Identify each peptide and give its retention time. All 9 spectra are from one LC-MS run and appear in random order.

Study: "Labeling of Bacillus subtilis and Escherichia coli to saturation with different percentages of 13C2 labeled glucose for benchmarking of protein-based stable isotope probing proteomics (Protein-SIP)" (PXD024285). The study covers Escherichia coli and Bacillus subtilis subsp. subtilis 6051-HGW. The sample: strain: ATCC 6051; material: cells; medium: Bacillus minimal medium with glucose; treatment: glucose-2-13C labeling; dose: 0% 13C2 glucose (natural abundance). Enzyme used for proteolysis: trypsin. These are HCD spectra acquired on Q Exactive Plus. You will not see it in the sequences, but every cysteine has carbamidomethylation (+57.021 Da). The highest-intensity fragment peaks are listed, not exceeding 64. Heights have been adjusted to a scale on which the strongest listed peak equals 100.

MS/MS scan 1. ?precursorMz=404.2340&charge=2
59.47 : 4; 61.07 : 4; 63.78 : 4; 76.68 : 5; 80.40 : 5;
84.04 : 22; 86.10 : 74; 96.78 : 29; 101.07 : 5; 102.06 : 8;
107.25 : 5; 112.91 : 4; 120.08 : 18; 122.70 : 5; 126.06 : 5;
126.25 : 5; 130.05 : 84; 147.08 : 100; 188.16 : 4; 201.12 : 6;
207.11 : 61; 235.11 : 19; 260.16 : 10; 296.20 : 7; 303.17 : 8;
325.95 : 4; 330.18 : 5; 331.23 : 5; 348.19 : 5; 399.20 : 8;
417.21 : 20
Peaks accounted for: 147.08: y1+ +Q | 260.16: y2+ +L | 235.11: b2+ +SF | 348.19: b3+ +L | 130.05: y1-NH3+ | 330.18: b3-H2O+ | 417.21: b4-H2O+ | 207.11: a2+ | 201.12: int LS | 84.04: imm Q-NH3 | 86.10: imm L/I | 101.07: imm Q | 120.08: imm F
Peptide matches:
1) SFLSLLQ (90%)
RT (min): 112.2

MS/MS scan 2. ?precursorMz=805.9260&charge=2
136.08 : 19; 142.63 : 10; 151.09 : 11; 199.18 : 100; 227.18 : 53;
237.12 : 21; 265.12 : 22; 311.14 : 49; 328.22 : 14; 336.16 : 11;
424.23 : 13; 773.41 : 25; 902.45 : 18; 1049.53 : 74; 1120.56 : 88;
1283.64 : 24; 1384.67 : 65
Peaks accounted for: 773.41: y6+ | 902.45: y7+ +E | 1049.53: y8+ +F | 1120.56: y9+ +A | 1283.64: y10+ +Y | 1384.67: y11+ +T | 227.18: b2+ +LI | 328.22: b3+ +T | 199.18: a2+ | 237.12: int TY-CO | 265.12: int TY | 136.08: imm Y
Peptide matches:
1) LITYAFEELELNR (99%)
RT (min): 97.1

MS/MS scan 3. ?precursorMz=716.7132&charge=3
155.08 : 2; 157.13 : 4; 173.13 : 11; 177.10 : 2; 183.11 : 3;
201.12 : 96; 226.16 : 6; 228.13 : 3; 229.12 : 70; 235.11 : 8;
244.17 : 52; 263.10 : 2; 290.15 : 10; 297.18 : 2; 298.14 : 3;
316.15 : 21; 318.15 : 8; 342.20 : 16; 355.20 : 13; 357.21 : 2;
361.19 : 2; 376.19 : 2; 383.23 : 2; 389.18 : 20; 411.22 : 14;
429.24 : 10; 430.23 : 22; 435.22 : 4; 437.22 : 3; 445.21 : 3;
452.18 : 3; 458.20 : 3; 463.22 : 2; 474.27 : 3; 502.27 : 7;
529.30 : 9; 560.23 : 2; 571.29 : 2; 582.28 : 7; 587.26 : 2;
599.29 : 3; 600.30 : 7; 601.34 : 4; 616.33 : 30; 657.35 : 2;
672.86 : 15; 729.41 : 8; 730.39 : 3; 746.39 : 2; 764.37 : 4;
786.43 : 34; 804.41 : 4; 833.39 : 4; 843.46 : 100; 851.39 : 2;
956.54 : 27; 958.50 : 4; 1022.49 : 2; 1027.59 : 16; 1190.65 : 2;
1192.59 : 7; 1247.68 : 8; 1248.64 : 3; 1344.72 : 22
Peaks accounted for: 244.17: y2+ +PK | 430.23: y4+ +GE | 529.30: y5+ +V | 616.33: y6+ +S | 729.41: y7+ +L | 786.43: y8+ +G | 843.46: y9+ +G | 956.54: y10+ +I | 1027.59: y11+ +A | 1190.65: y12+ +Y | 1247.68: y13+ +G | 1344.72: y14+ +P | 672.86: y14++ | 746.39: y15++ +F | 229.12: b2+ +DL | 342.20: b3+ +I | 429.24: b4+ +S | 657.35: b6+ +LD | 804.41: b7+ +F | 958.50: b9+ +PG | 1192.59: b11+ +YA | 226.16: y2-H2O+ | 355.20: y3-H2O+ | 411.22: b4-H2O+ | 201.12: a2+ | 155.08: int PG | 228.13: int IGG | 235.11: int YA | 263.10: int DF | 298.14: int SLD-H2O | 316.15: int SLD | 318.15: int PGY | 357.21: int GLSV | 376.19: int LDF | 389.18: int PGYA | 463.22: int SLDF | 502.27: int PGYAI
Peptide matches:
1) DLISLDFPGYAIGGLSVGEPK (99%)
RT (min): 118.4

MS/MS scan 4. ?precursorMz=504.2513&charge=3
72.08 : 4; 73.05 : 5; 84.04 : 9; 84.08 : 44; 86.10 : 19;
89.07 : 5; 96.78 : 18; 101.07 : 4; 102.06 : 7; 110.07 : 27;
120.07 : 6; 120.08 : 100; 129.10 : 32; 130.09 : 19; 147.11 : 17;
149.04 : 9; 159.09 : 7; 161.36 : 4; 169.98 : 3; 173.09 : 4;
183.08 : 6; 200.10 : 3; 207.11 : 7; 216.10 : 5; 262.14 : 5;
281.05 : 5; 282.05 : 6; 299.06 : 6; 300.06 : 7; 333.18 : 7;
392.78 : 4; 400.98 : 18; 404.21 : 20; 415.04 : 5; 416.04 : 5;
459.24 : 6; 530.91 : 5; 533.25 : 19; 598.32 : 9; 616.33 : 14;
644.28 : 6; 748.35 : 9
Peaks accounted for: 147.11: y1+ +K | 262.14: y2+ +D | 333.18: y3+ +A | 404.21: y4+ +A | 533.25: y5+ +E | 748.35: y7+ +SQ | 616.33: b6+ | 129.10: y1-H2O+ | 130.09: y1-NH3+ | 644.28: y6-NH3+ | 598.32: b6-H2O+ | 216.10: int SQ | 72.08: imm V | 84.04: imm E-H2O | 84.08: imm K-NH3 | 101.07: imm Q | 102.06: imm E | 120.08: imm F
Peptide matches:
1) KTVAESFSQEAADK (99%)
RT (min): 46.3

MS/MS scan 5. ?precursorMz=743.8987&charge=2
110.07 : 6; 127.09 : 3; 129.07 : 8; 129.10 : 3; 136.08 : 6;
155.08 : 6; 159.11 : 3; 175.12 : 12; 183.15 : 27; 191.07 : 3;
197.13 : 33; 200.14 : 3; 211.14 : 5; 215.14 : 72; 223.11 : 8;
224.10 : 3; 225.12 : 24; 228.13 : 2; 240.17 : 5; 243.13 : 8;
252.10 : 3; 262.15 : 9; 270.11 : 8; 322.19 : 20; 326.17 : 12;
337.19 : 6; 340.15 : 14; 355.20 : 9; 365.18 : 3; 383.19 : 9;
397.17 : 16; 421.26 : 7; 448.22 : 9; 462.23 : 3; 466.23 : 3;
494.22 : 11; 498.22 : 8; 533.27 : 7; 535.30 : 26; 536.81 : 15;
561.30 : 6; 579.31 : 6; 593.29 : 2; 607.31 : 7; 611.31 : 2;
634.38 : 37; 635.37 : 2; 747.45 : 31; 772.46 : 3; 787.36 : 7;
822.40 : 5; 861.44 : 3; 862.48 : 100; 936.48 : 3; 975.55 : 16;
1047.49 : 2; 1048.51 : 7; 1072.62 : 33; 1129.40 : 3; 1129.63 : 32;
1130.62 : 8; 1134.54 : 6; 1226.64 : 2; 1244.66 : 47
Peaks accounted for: 175.12: y1+ +R | 322.19: y2+ +F | 421.26: y3+ +V | 535.30: y4+ +N | 747.45: y6+ +IV | 862.48: y7+ +D | 1072.62: y9+ +PI | 536.81: y9++ | 1129.63: y10+ +G | 1244.66: y11+ +D | 243.13: b2+ +EI | 225.12: b2-H2O+ | 340.15: b3-H2O+ | 397.17: b4-H2O+ | 494.22: b5-H2O+ | 607.31: b6-H2O+ | 215.14: a2+ | 127.09: int GP-CO | 155.08: int GP | 183.15: int PI-CO | 211.14: int PI | 270.11: int DGP | 326.17: int PID | 383.19: int IDGP
Peptide matches:
1) EIDGPIDIVNVFR (99%)
RT (min): 111.5

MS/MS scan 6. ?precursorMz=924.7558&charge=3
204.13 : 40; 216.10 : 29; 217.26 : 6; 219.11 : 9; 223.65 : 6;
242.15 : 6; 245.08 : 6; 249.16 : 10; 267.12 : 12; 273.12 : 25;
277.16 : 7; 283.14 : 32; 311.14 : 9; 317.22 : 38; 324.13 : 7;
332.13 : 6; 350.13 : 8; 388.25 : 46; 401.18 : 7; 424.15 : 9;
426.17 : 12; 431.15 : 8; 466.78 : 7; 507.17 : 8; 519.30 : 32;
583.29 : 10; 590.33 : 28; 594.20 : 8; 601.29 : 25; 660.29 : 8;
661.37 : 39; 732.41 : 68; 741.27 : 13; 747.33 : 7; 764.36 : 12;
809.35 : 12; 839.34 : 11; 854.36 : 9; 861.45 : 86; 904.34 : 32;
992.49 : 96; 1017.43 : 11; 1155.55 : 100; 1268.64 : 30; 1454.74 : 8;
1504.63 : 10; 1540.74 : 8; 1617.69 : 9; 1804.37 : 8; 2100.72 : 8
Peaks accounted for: 204.13: y2+ +GK | 317.22: y3+ +L | 388.25: y4+ +A | 519.30: y5+ +M | 590.33: y6+ +A | 661.37: y7+ +A | 732.41: y8+ +A | 861.45: y9+ +E | 992.49: y10+ +M | 1155.55: y11+ +Y | 1268.64: y12+ +L | 1540.74: y15+ +SGQ | 311.14: b2+ +YF | 426.17: b3+ +D | 741.27: b6+ +EDA | 904.34: b7+ +Y | 1017.43: b8+ +L | 1504.63: b13+ | 283.14: a2+ | 216.10: int SQ | 242.15: int QL | 245.08: int DE | 249.16: int YL-CO | 273.12: int QSG | 277.16: int YL | 332.13: int MEA | 350.13: int DAY | 401.18: int QSGQ | 424.15: int YME | 507.17: int FDED
Peptide matches:
1) YFDEDAYLSQSGQLYMEAAAMALGK (99%)
RT (min): 118.8

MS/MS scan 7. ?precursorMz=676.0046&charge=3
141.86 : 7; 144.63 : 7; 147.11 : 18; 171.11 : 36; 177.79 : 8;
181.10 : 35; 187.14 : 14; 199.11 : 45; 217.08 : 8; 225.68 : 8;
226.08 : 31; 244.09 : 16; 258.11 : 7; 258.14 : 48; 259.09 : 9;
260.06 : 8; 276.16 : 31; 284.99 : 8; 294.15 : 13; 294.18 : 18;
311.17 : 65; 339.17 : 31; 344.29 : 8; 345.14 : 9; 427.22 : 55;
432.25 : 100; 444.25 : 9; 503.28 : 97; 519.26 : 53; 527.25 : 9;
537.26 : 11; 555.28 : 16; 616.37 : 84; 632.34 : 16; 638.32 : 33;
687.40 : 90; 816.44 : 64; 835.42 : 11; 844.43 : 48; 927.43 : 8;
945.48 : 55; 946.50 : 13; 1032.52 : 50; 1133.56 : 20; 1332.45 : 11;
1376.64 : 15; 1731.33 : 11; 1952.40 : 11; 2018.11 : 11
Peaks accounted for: 147.11: y1+ +K | 276.16: y2+ +E | 432.25: y4+ +GV | 503.28: y5+ +A | 616.37: y6+ +L | 687.40: y7+ +A | 816.44: y8+ +E | 945.48: y9+ +E | 1032.52: y10+ +S | 1133.56: y11+ +T | 1376.64: y13+ +DQ | 844.43: y16++ +PTI | 226.08: b2+ +(pyro)-QN | 339.17: b3+ +L | 537.26: b5+ +PT | 258.14: y2-H2O+ | 835.42: y16-H2O++ | 519.26: b5-H2O+ | 632.34: b6-H2O+ | 311.17: a3+ | 171.11: int PT-CO | 181.10: int PT-H2O | 199.11: int PT | 217.08: int SE | 244.09: int DQ | 259.09: int EE | 345.14: int DQT | 427.22: int PTID | 555.28: int PTIDQ
Peptide matches:
1) (pyro)-QNLPTIDQTSEEALAGVEK (99%)
RT (min): 102.0

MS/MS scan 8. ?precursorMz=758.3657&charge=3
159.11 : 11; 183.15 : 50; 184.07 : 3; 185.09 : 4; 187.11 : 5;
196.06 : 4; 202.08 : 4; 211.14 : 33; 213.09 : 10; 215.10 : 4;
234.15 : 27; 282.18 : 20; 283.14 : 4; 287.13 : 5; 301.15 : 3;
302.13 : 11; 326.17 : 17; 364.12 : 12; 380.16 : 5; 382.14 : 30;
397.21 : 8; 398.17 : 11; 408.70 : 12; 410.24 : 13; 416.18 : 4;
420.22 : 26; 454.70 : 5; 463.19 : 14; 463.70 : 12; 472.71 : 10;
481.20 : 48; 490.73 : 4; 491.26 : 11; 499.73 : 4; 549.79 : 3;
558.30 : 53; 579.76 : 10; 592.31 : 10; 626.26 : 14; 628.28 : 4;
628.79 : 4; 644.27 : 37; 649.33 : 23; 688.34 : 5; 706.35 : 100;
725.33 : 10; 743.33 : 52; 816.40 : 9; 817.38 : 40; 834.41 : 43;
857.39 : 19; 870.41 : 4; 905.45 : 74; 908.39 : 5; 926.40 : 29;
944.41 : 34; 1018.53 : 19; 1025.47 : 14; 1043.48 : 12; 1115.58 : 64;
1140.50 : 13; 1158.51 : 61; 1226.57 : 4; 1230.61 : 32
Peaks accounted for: 234.15: y2+ +SK | 420.22: y3+ +W | 491.26: y4+ +A | 592.31: y5+ +T | 649.33: y6+ +G | 706.35: y7+ +G | 834.41: y8+ +Q | 905.45: y9+ +A | 1018.53: y10+ +L | 1115.58: y11+ +P | 558.30: y11++ | 1230.61: y12+ +D | 382.14: b3+ +EDH | 481.20: b4+ +V | 644.27: b5+ +Y | 743.33: b6+ +V | 857.39: b7+ +N | 944.41: b8+ +S | 472.71: b8++ | 1043.48: b9+ +V | 1158.51: b10+ +D | 579.76: b10++ | 628.28: b11++ +P | 688.34: y7-H2O+ | 816.40: y8-H2O+ | 817.38: y8-NH3+ | 408.70: y8-H2O++ | 364.12: b3-H2O+ | 463.19: b4-H2O+ | 626.26: b5-H2O+ | 725.33: b6-H2O+ | 926.40: b8-H2O+ | 463.70: b8-H2O++ | 1025.47: b9-H2O+ | 1140.50: b10-H2O+ | 159.11: int SV-CO | 183.15: int PL-CO | 184.07: int NS-H2O | 185.09: int DP-CO | 187.11: int SV | 202.08: int NS | 211.14: int PL | 213.09: int DP | 215.10: int VD | 282.18: int PLA | 283.14: int VNS-H2O | 287.13: int GGTA | 301.15: int VNS | 302.13: int SVD | 326.17: int DPL | 397.21: int DPLA | 410.24: int PLAQ | 416.18: int NSVD | 628.79: b11++ iso1
Peptide matches:
1) EDHVYVNSVDPLAQGGTAWSK (99%)
RT (min): 78.4

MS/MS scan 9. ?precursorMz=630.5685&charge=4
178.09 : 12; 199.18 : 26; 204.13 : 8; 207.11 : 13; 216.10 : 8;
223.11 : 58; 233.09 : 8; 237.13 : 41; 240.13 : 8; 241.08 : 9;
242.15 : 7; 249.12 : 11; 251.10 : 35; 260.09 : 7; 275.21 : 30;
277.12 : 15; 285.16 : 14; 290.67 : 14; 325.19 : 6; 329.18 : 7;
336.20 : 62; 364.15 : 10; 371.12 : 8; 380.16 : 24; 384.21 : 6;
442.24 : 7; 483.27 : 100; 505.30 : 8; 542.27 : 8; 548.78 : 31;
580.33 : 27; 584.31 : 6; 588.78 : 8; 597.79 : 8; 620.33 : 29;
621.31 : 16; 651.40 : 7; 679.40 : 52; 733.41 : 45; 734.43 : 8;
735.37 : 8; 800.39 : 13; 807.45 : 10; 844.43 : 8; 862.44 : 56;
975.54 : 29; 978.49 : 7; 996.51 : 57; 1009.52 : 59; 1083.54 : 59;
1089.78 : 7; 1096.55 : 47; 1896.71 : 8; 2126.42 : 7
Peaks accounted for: 204.13: y2+ +GK | 442.24: y4+ +HT | 584.31: y6+ +AA | 800.39: y8+ +SE | 996.51: y10+ +PV | 1083.54: y11+ +S | 542.27: y11++ | 237.13: b2+ +VH | 336.20: b3+ +V | 483.27: b4+ +F | 580.33: b5+ +P | 290.67: b5++ | 679.40: b6+ +V | 807.45: b7+ +Q | 978.49: y10-H2O+ | 597.79: y12-NH3++ | 216.10: int QS | 242.15: int LQ | 260.09: int DGS | 325.19: int PVQ | 384.21: int HVF
Peptide matches:
1) VHVFPVQEDGSLQSPVSEAAHTGK (99%)
RT (min): 68.3